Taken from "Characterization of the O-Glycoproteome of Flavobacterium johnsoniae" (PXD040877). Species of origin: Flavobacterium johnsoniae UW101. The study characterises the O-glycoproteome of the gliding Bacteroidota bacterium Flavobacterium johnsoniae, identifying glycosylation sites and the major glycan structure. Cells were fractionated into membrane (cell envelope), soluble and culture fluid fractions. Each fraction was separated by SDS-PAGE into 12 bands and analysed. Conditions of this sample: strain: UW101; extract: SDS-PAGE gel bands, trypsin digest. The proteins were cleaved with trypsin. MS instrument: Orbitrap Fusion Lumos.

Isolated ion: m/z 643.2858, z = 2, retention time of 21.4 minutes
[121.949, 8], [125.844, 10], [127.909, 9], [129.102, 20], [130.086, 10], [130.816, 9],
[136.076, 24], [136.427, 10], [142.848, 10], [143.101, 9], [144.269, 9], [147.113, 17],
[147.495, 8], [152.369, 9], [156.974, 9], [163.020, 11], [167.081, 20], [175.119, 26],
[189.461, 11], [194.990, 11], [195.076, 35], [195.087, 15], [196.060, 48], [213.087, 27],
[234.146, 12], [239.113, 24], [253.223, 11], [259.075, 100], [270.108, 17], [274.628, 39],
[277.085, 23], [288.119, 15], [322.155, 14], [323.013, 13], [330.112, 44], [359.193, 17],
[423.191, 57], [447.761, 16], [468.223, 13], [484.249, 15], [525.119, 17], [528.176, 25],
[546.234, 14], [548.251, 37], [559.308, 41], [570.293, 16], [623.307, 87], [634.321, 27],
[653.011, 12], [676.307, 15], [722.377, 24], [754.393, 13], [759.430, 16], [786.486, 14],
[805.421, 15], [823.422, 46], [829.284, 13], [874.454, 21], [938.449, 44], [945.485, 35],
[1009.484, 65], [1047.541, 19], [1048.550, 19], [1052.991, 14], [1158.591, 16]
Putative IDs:
- EM[Oxidation]ADTVTVM[Oxidation]EK [0.99]
PTMs: oxidation on M2 and oxidation on M9
Theoretical neutral mass: 1284.5578 Da
Explained intensity: 48%
Bond coverage: 7 of 10
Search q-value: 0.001
Source protein: Amidophosphoribosyltransferase (Fjoh_1130, A5FKV7)
Residues: 176-186
Precursor neutral mass: 1284.557 Da
Residues the ladder does not order: E1-M2, T7-V8, M9-E10
Annotated peaks: y1-18 = 129.10 | y1-17 = 130.09 | y1 = 147.11 | b2-64 = 213.09 | b2-18 = 259.08 | internal ADT-18 = 270.11 | b2 = 277.09 | internal ADT = 288.12 | b3-18 = 330.11 | y3-64 = 359.19 | y3 = 423.19 | y5-64 = 559.31 | y5 = 623.31 | y6 = 722.38 | y7 = 823.42 | y8-64 = 874.45 | y8 = 938.45 | y9-64 = 945.49 | y9 = 1009.48